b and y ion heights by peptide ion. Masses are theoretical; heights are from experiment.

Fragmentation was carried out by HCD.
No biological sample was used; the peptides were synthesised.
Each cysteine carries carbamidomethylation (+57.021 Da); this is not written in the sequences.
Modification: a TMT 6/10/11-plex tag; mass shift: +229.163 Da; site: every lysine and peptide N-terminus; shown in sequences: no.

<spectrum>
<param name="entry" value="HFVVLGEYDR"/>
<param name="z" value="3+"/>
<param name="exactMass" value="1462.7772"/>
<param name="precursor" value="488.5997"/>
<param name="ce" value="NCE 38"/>
<mass_to_charge>175.119 184.118 257.652 290.146 307.187 356.721 367.229 453.209 514.298 582.252 613.366 639.273 712.434 752.357 851.426 950.494</mass_to_charge>
<rel>41 5 24 4 18 1 100 20 96 8 63 70 17 45 20 2</rel>
<ion>"y1" "b1^2" "b2^2" "y2" "b3^2" "b4^2" "b1" "y3" "b2" "y4" "b3" "y5" "b4" "y6" "y7" "y8"</ion>
</spectrum>

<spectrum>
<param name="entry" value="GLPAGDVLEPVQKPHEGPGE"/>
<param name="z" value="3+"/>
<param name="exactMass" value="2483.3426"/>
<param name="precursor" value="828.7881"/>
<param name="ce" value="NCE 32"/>
<mass_to_charge>287.192 302.135 359.156 400.276 488.199 540.288 568.366 604.317 625.258 625.387 702.378 722.310 740.414 766.899 823.441 839.482 872.975 882.027 952.567 999.083 1079.568 1081.609 1207.627 1403.748</mass_to_charge>
<rel>10 21 13 51 10 3 8 5 10 5 44 59 100 3 31 62 3 28 21 3 8 44 5 18</rel>
<ion>"b1" "y3" "y4" "b2" "y5" "y8^2" "b4" "y9^2" "y6" "b5" "y11^2" "y7" "b6" "y12^2" "y13^2" "b7" "y14^2" "b13^2" "b8" "b15^2" "y8" "b9" "y9" "y11"</ion>
</spectrum>

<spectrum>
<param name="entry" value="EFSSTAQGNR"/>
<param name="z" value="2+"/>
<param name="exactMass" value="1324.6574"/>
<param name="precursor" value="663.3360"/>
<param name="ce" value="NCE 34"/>
<mass_to_charge>175.119 289.162 346.183 359.213 474.242 506.281 545.279 593.313 646.327 680.345 733.359 781.393 820.391 852.430 967.459 980.489 1037.510 1151.553</mass_to_charge>
<rel>64 5 11 100 9 34 13 20 27 22 23 42 34 49 66 37 12 30</rel>
<ion>"y1" "y2" "y3" "b1" "y4" "b2" "y5" "b3" "y6" "b4" "y7" "b5" "y8" "b6" "y9" "b7" "b8" "b9"</ion>
</spectrum>

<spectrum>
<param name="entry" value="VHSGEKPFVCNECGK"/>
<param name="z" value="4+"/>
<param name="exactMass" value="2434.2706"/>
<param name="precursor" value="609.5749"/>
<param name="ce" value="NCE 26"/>
<mass_to_charge>297.168 361.689 366.222 370.200 376.276 398.573 418.710 433.297 447.596 466.298 480.619 498.726 533.962 548.829 566.302 571.976 593.328 614.991 668.334 670.320 670.890 687.341 720.424 722.370 800.440 836.413 857.461 921.982 996.444</mass_to_charge>
<rel>11 3 6 3 7 2 4 54 15 3 22 9 22 39 1 26 55 100 26 5 12 2 43 13 15 10 14 21 5</rel>
<ion>"y3^2" "y4^2" "b6^3" "b5^2" "y1" "b7^3" "y5^2" "y2" "b8^3" "b2" "b9^3" "y6^2" "b10^3" "b6^2" "y10^3" "b11^3" "y3" "b12^3" "b13^3" "y9^2" "b8^2" "b14^3" "b9^2" "y4" "b10^2" "y5" "b11^2" "b12^2" "y6"</ion>
</spectrum>

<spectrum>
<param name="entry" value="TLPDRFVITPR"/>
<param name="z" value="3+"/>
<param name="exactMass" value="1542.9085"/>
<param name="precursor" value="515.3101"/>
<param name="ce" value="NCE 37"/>
<mass_to_charge>175.119 272.172 331.218 373.219 406.745 444.302 444.774 480.279 486.303 502.288 529.813 541.355 550.814 585.372 586.355 607.356 636.879 656.382 685.406 732.440 1058.620 1171.704</mass_to_charge>
<rel>30 18 24 19 34 73 100 11 55 2 34 5 17 41 39 13 32 64 17 51 4 2</rel>
<ion>"y1" "y2" "b1" "y3" "b5^2" "b2" "y7^2" "b6^2" "y4" "y8^2" "b7^2" "b3" "y9^2" "y5" "b8^2" "y10^2" "b9^2" "b4" "b10^2" "y6" "b7" "b8"</ion>
</spectrum>

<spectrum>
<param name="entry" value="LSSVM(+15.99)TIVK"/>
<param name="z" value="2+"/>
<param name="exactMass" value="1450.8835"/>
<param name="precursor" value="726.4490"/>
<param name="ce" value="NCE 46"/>
<mass_to_charge>343.254 376.276 430.286 475.344 517.318 616.387 689.476 763.422 864.470</mass_to_charge>
<rel>93 98 78 56 100 54 16 4 2</rel>
<ion>"b1" "y1" "b2" "y2" "b3" "b4" "y4" "b5" "b6"</ion>
</spectrum>

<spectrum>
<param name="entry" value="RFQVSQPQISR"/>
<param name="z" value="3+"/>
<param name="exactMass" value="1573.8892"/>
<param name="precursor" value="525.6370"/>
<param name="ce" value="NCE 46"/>
<mass_to_charge>175.119 193.639 262.151 267.173 300.677 331.203 375.235 380.737 386.271 408.222 424.253 488.282 503.294 533.340 536.809 600.346 600.838 661.398 700.896 728.405 760.467 815.437 847.499 914.505 975.557 1042.564 1189.632 1200.669</mass_to_charge>
<rel>89 32 29 11 7 36 27 14 13 5 45 67 30 65 13 100 8 15 3 8 6 24 17 9 14 4 4 2</rel>
<ion>"y1" "b1^2" "y2" "b2^2" "y5^2" "b3^2" "y3" "b4^2" "b1" "y7^2" "b5^2" "b6^2" "y4" "b2" "b7^2" "y5" "b8^2" "b3" "b10^2" "y6" "b4" "y7" "b5" "y8" "b6" "y9" "y10" "b8"</ion>
</spectrum>

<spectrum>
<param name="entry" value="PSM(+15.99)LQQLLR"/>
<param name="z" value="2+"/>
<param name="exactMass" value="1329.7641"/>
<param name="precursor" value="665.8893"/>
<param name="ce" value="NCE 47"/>
<mass_to_charge>175.119 288.203 327.223 401.287 414.255 529.346 561.290 657.404 674.374 770.488 802.433 930.492 1043.576</mass_to_charge>
<rel>100 10 1 8 20 5 12 6 4 8 3 2 1</rel>
<ion>"y1" "y2" "b1" "y3" "b2" "y4" "b3" "y5" "b4" "y6" "b5" "b6" "b7"</ion>
</spectrum>

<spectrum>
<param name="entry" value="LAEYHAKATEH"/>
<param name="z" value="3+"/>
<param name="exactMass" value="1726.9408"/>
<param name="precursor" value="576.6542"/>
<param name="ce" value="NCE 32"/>
<mass_to_charge>156.077 285.119 343.254 386.167 407.735 422.232 443.253 457.204 511.783 543.334 593.314 636.379 671.898 706.397 722.422 786.943</mass_to_charge>
<rel>100 9 3 5 3 14 12 7 5 18 11 14 16 14 17 54</rel>
<ion>"y1" "y2" "b1" "y3" "y5^2" "b5^2" "y6^2" "y4" "y7^2" "b3" "y8^2" "b7^2" "b8^2" "b4" "b9^2" "b10^2"</ion>
</spectrum>